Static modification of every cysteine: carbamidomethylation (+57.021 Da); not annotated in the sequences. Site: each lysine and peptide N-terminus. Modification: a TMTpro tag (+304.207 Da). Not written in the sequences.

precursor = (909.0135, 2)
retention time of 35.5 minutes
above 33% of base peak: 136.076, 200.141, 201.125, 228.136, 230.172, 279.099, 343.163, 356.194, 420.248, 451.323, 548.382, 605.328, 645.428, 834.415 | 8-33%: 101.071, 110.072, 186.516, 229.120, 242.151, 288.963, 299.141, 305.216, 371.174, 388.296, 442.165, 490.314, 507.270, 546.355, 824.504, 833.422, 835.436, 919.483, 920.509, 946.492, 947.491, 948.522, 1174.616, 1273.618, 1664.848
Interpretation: DQGPMLPEPPK, probability 0.99
Mods: only the fixed ones
Molecular formula: C69[13C]14H135N15[15N]4O23S
Intensity explained: 30%
From protein: Microtubule-associated protein 6 (Map6, Q7TSJ2)
Protein positions: 819-829
Measured neutral mass: 1816.012 Da
Fragment annotation:
imm Q 101.071
cleaved tag 305.216
b1 420.248
y1 451.323
y2 548.382
b3 605.328
y3 645.428
b5 833.422
b6 946.492

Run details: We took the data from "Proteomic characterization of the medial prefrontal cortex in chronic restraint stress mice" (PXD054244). Organism: Mus musculus. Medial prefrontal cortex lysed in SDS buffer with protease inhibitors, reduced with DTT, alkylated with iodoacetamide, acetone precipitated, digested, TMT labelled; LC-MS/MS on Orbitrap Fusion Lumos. Recorded for this sample: material: medial prefrontal cortex. For digestion, trypsin was used. Mass spectrometer used: Orbitrap Fusion Lumos.